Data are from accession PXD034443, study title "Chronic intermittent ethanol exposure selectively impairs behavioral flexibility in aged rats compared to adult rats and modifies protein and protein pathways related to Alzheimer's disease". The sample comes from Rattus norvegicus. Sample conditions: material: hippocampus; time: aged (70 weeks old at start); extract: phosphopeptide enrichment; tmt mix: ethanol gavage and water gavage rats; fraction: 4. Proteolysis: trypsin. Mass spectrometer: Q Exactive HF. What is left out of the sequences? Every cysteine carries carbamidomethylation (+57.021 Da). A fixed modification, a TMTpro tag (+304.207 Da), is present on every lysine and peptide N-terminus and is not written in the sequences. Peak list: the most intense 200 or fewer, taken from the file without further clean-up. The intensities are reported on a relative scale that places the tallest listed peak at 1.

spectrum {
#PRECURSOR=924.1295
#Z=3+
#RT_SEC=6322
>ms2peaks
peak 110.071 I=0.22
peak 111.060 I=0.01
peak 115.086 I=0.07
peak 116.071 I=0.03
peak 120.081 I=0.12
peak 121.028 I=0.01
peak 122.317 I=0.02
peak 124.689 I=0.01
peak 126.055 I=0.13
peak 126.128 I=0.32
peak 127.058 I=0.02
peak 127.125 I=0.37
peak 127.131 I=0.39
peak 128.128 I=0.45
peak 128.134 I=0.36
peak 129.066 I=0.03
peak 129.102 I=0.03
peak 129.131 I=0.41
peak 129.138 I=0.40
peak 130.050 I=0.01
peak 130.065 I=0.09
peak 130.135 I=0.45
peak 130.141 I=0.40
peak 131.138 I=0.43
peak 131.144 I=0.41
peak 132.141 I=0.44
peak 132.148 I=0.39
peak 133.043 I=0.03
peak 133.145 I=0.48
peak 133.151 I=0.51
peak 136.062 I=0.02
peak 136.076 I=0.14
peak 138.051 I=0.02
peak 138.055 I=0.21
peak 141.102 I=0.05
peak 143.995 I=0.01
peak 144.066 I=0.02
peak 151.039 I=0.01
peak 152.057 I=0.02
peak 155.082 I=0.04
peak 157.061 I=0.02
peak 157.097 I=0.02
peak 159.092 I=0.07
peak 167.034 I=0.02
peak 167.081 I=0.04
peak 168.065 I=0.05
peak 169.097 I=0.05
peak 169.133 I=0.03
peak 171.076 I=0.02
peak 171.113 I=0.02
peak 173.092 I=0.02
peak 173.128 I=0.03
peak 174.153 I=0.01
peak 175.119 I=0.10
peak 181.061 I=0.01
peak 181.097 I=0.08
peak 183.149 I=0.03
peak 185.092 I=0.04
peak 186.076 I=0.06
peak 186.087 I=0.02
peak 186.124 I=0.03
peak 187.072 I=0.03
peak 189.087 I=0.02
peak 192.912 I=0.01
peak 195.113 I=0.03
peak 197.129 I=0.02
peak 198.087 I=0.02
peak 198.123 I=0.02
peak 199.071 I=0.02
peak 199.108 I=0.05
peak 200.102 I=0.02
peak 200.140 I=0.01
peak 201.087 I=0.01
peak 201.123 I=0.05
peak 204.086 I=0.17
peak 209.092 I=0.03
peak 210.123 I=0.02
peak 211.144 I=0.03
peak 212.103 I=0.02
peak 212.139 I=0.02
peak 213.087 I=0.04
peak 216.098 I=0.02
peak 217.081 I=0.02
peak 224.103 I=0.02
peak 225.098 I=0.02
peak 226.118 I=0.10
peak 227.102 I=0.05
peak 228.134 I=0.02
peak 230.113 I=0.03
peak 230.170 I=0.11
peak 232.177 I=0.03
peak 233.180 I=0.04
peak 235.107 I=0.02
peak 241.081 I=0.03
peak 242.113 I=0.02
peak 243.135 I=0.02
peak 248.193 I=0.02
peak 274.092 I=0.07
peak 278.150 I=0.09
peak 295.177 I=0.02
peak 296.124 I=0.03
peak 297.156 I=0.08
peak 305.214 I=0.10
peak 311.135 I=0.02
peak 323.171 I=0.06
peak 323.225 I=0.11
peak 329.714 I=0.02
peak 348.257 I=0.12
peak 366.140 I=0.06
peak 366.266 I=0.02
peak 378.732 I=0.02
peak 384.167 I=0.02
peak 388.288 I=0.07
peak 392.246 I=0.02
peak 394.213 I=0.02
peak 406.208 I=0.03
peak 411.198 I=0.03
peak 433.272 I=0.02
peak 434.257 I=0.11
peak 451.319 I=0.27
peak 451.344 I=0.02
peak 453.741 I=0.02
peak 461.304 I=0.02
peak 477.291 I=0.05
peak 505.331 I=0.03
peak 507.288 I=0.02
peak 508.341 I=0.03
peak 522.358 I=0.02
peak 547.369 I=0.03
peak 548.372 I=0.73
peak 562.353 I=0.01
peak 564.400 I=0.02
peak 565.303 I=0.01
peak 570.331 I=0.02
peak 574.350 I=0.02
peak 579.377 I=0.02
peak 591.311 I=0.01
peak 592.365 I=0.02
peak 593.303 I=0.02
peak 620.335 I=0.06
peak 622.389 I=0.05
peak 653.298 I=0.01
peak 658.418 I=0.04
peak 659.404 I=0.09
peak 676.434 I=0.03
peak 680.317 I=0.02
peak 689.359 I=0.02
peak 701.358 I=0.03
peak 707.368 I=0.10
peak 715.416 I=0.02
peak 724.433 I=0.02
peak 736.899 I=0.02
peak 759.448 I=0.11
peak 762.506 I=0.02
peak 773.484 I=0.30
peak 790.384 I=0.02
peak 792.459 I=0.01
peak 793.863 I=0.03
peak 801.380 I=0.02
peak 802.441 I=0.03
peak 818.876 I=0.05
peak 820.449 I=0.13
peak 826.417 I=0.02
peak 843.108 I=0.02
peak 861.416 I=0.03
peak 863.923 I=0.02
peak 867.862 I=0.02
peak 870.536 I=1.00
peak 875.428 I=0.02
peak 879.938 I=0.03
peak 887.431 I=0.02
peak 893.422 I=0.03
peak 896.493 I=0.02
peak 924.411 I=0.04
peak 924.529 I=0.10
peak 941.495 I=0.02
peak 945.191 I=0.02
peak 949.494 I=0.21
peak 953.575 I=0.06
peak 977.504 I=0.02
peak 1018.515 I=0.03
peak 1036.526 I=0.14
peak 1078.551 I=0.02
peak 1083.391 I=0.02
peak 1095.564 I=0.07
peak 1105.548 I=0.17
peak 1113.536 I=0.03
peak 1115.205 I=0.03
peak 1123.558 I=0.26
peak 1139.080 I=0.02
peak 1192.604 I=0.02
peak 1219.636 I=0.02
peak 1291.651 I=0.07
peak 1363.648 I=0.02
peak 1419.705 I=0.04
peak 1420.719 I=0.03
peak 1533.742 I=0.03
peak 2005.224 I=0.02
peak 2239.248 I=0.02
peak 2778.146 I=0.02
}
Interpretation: EWSLESSPAQNWT(+79.97)PPQPK
Confidence in the match: near certain, 99%
Molecular formula: C110[13C]14H187N26[15N]4O39P
Theoretical neutral mass: 2769.3660 Da
Error: +0.2 ppm
Share of listed intensity explained: 70%
Bonds covered: 15 of 17
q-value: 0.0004
Protein match: ADP-ribosylation factor GTPase-activating protein 1 (Arfgap1, Q62848)
Measured neutral mass: 2769.367 Da
Order not shown by the fragments: P8-A9, W12-T13
Annotation: 126.128 reporter ion, 127.125 reporter ion, 127.131 reporter ion, 128.128 reporter ion, 128.134 reporter ion, 129.131 reporter ion, 129.138 reporter ion, 130.135 reporter ion, 130.141 reporter ion, 131.138 reporter ion, 131.144 reporter ion, 132.141 reporter ion, 132.148 reporter ion, 133.145 reporter ion, 133.151 reporter ion, 141.102 internal PA-CO, 157.097 internal SP-CO, 159.092 immonium W, 167.081 internal SP-H2O, 169.097 internal PA, 173.128 internal SL-CO, 185.092 internal SP, 189.087 internal ES-CO, 195.113 internal PP, 198.123 internal PQ-CO, 199.071 internal ES-H2O, 200.102 internal AQ, 201.123 internal SL, 217.081 internal ES, 226.118 internal PQ, 243.135 internal LE, 297.156 internal PAQ, 305.214 intact tag, 323.171 internal PPQ, 378.732 y(4)-NH3^2+, 411.198 internal PAQN, 434.257 b(1), 451.319 y(1), 477.291 y(6)-H3PO4^2+, 548.372 y(2), 570.331 y(7)-H3PO4^2+, 620.335 b(2), 658.418 y(3)-H2O, 659.404 y(3)-NH3, 676.434 y(3), 689.359 b(3)-H2O, 707.368 b(3), 773.484 y(4), 792.459 a(4), 802.441 b(4)-H2O, 820.449 b(4), 870.536 y(5), 949.494 b(5), 953.575 y(6)-H3PO4, 1018.515 b(6)-H2O, 1036.526 b(6), 1095.564 a(7), 1105.548 b(7)-H2O, 1123.558 b(7), 1291.651 b(9), 1419.705 b(10), 1420.719 b(10) isotope, 1533.742 b(11)